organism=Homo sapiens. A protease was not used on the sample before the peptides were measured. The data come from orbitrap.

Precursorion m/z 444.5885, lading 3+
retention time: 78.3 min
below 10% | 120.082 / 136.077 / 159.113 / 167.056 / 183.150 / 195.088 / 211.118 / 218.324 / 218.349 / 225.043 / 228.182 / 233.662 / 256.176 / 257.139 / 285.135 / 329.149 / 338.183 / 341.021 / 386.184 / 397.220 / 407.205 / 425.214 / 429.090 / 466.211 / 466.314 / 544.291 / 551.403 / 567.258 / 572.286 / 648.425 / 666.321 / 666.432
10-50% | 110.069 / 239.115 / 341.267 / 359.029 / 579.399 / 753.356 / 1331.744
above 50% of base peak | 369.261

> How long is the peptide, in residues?
Peptide length = 11 residues.

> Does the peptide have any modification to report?
None to report.

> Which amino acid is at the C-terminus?
Tyrosine [Y].

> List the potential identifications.
RVLPLSVTHFY
Confidence in the match: 0.99
Lower-ranked matches: none in contention

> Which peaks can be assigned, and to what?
[(329.149, "y2"), (466.211, "y3"), (567.258, "y4"), (666.321, "y5"), (753.356, "y6"), (256.176, "b2"), (369.261, "b3"), (466.314, "b4"), (233.662, "b4^2"), (579.399, "b5"), (666.432, "b6"), (648.425, "b6-H2O"), (228.182, "a2"), (341.267, "a3"), (551.403, "a5"), (1331.744, "parent"), (211.118, "int. TH-CO"), (239.115, "int. TH"), (257.139, "int. HF-CO"), (285.135, "int. HF"), (338.183, "int. VTH"), (386.184, "int. THF"), (425.214, "int. SVTH"), (110.069, "imm(H)"), (120.082, "imm(F)"), (136.077, "imm(Y)")]